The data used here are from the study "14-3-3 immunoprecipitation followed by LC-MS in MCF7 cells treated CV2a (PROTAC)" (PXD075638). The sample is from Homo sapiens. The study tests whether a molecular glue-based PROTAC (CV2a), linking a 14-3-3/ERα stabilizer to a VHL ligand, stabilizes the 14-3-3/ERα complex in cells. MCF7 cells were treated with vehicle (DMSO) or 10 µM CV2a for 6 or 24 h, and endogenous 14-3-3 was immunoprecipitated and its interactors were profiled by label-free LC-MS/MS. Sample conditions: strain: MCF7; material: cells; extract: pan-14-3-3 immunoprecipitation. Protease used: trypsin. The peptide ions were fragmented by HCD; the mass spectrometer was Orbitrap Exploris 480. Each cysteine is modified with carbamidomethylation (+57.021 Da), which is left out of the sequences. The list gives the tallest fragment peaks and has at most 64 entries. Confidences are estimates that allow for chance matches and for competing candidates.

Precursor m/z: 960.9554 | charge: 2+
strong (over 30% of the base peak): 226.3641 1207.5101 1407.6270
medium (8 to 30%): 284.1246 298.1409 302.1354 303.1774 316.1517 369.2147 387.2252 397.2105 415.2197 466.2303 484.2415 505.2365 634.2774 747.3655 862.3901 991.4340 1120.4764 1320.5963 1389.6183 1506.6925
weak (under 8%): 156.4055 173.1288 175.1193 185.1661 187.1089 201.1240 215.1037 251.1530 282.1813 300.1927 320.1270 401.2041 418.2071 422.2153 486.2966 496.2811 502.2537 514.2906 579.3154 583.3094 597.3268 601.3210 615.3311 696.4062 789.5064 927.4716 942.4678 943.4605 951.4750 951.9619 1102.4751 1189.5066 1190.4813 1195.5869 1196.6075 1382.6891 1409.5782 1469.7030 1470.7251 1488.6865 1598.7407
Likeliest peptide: VDSLVSLSEEDLESDQR, high
Modified residues: none | Formula: C78H129N21O35 | Theoretical neutral mass: 1919.8960 Da | Mass error: +0.1 ppm | Share of listed intensity explained: 77% | Backbone bonds with an ion: 15 of 16 | From protein: A-kinase anchor protein 13 (AKAP13, Q12802) | Residues: 1640-1656 | Species: Homo sapiens | Observed mass: 1919.896 Da
Assignments: 173.1288 is int(SL-CO) | 175.1193 is y1 | 187.1089 is a2 | 201.1240 is int(SL) | 215.1037 is b2 | 282.1813 is int(SLV-H2O) | 284.1246 is b3-H2O | 298.1409 is int(DSL-H2O) | 300.1927 is int(SLV) | 302.1354 is b3 | 303.1774 is y2 | 316.1517 is int(DSL) | 387.2252 is a4 | 397.2105 is b4-H2O | 415.2197 is b4 | 418.2071 is y3 | 486.2966 is a5 | 496.2811 is b5-H2O | 505.2365 is y4 | 514.2906 is b5 | 583.3094 is b6-H2O | 601.3210 is b6 | 634.2774 is y5 | 747.3655 is y6 | 862.3901 is y7 | 991.4340 is y8 | 1102.4751 is y9-H2O | 1120.4764 is y9 | 1189.5066 is y10-H2O | 1190.4813 is y10-NH3 | 1207.5101 is y10 | 1320.5963 is y11 | 1389.6183 is y12-H2O | 1407.6270 is y12 | 1488.6865 is y13-H2O | 1506.6925 is y13